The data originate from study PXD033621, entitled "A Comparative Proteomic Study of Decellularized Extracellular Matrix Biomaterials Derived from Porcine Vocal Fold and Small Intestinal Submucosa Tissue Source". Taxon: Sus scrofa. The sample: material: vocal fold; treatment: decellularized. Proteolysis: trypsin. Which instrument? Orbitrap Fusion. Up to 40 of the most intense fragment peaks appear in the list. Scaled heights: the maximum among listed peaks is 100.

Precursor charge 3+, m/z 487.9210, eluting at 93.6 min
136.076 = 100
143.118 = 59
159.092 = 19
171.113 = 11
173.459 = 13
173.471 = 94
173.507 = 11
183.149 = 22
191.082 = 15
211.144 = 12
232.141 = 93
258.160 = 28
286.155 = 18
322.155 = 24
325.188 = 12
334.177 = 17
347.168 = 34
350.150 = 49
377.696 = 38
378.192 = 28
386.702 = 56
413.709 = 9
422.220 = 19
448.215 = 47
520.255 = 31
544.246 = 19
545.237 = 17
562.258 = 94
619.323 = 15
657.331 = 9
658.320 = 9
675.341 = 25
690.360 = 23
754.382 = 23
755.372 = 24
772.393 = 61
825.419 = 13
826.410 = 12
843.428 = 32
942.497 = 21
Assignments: 136.076 immonium Y, 143.118 a_2, 159.092 immonium W, 171.113 b_2, 183.149 int(PL-CO), 211.144 int(PL), 232.141 y_2, 258.160 int(WV-CO), 286.155 int(WV), 322.155 int(YW-CO), 325.188 int(PLN), 334.177 b_3, 347.168 y_3, 350.150 int(YW), 377.696 y_7-H2O 2+, 378.192 y_7-NH3 2+, 386.702 y_7 2+, 413.709 y_8-NH3 2+, 422.220 y_8 2+, 448.215 y_4, 520.255 b_4, 544.246 y_5-H2O, 562.258 y_5, 619.323 b_5, 657.331 y_6-H2O, 658.320 y_6-NH3, 675.341 y_6, 690.360 b_6, 754.382 y_7-H2O, 755.372 y_7-NH3, 772.393 y_7, 825.419 y_8-H2O, 826.410 y_8-NH3, 843.428 y_8, 942.497 y_9
Peptide call: GLYWVAPLNTN[Deamidated]GR (firm, 99%)
PTMs: deamidation on N11; Molecular formula: C67H100N18O19; Mass error: -0.0 ppm; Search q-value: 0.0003; Neutral mass: 1460.741 Da